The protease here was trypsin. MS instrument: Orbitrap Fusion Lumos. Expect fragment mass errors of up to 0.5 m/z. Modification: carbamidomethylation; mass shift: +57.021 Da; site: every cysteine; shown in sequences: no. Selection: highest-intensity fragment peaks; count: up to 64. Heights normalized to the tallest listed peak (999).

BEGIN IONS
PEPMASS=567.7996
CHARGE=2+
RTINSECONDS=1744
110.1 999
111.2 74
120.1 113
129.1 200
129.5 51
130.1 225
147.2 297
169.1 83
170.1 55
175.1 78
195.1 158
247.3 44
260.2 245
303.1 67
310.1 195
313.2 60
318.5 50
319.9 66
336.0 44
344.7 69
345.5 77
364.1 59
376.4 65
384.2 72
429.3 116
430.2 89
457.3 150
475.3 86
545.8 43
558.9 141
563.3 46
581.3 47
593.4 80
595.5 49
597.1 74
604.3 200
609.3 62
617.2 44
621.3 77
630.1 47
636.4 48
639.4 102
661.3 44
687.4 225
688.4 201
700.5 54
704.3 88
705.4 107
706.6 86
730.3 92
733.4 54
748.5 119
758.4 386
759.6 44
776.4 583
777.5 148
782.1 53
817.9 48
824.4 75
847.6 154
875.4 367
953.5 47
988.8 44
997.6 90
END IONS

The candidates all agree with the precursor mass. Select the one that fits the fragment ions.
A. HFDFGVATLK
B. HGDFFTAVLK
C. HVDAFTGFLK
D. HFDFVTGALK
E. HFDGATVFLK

Answer: B (HGDFFTAVLK). Number of matched b and y ions: 7 for A, 13 for B, 6 for C, 5 for D and 6 for E.

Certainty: almost certain, 99%
Peak annotations:
- 147.2: y1
- 260.2: y2
- 997.6: y9
- 195.1: b2
- 310.1: b3
- 457.3: b4
- 604.3: b5
- 705.4: b6
- 776.4: b7
- 875.4: b8
- 129.1: y1-H2O
- 130.1: y1-NH3
- 661.3: y6-NH3
- 687.4: b6-H2O
- 758.4: b7-H2O
- 429.3: a4 or b8-H2O 2+
- 558.9: prec-H2O 2+
- 120.1: immonium F
- 759.6: b7-H2O M+1
- 777.5: b7 M+1